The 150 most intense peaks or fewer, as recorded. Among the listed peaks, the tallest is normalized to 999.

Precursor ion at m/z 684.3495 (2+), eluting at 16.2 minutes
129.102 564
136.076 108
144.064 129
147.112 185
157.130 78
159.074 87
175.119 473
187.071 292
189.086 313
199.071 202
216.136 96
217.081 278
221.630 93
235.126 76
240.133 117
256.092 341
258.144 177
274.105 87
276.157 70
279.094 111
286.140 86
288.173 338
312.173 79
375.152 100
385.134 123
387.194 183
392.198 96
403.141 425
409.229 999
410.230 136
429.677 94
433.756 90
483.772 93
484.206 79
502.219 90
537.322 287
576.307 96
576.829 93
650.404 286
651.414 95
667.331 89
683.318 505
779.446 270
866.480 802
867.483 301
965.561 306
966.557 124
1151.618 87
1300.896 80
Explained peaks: 175.119 (y1), 312.173 (y2), 409.229 (y3), 537.322 (y4), 650.404 (y5), 779.446 (y6), 866.480 (y7), 965.561 (y8), 1151.618 (y10), 576.307 (y10++), 217.081 (b2), 274.105 (b3), 403.141 (b4), 502.219 (b5), 392.198 (y3-NH3), 199.071 (b2-H2O), 256.092 (b3-H2O), 385.134 (b4-H2O), 484.206 (b5-H2O), 189.086 (a2), 375.152 (a4), 159.074 (internal TG), 187.071 (internal GE), 286.140 (internal GEV), 410.230 (y3 13C), 867.483 (y7 13C), 966.557 (y8 13C)
Suggested sequence: DTGEVSELKPHR, firm
PTMs: none
Precursor error: +0.3 ppm
Matched intensity: 66%
Organism: Streptococcus pneumoniae
Precursor neutral mass: 1366.684 Da
Stretches of unproven order: D1-T2

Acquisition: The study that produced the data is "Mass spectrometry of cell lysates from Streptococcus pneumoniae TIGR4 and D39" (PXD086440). The study's record names Streptococcus pneumoniae TIGR4 and Streptococcus pneumoniae D39. Recorded for this sample: strain: TIGR4; genotype: wild type; material: cell lysate; extract: size-exclusion fractions 4-5, >10 kDa, SDS-PAGE band. Digestion: trypsin. Instrument for these spectra: Q Exactive HF.